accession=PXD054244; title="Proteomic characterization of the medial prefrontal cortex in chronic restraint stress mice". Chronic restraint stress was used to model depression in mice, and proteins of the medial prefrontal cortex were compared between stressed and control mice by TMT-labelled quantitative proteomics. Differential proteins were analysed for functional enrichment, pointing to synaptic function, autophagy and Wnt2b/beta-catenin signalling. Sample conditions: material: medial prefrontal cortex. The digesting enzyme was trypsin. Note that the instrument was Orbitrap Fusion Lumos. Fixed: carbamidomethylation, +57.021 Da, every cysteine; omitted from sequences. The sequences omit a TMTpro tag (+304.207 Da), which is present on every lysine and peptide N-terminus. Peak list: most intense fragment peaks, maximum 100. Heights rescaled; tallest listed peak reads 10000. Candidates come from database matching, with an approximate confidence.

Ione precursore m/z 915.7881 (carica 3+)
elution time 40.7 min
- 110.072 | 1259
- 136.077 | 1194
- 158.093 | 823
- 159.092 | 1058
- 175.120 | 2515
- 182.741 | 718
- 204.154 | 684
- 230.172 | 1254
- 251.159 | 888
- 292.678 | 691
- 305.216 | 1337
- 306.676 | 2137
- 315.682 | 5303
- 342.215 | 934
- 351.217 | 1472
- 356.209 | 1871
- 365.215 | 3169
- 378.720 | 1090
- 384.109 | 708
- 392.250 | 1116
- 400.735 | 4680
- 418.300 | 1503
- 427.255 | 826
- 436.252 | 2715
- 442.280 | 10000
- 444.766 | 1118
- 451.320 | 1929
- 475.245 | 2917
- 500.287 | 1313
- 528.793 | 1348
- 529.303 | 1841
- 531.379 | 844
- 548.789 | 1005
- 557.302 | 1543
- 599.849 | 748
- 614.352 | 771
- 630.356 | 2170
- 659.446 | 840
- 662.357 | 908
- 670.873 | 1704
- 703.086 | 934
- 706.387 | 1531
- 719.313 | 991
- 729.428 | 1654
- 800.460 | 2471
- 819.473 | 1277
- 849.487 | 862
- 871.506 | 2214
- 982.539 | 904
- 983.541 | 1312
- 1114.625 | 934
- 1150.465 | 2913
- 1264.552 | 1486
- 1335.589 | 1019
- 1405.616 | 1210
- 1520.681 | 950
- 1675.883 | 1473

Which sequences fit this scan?
SHTVAAQGGINAALGNMEEDNWR
Match probability: 99%

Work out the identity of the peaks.
110.072 imm(H); 158.093 y1-NH3; 159.092 imm(W); 175.120 y1; 305.216 tag ion; 306.676 b3-H2O++; 315.682 b3++; 356.209 b4-H2O++; 365.215 b4++; 392.250 b1; 400.735 b5++; 436.252 b6++; 475.245 y3; 500.287 b7++; 528.793 b8++; 529.303 b2; 548.789 b9-NH3++; 557.302 b9++; 630.356 b3; 662.357 b11-NH3++; 670.873 b11++; 706.387 b12++; 719.313 y5; 729.428 b4; 800.460 b5; 871.506 b6; 982.539 b7-NH3; 1150.465 y9; 1405.616 y12

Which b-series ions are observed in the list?
b1, b2, b3, b4, b5, b6, b7, b8, b9, b11 and b12.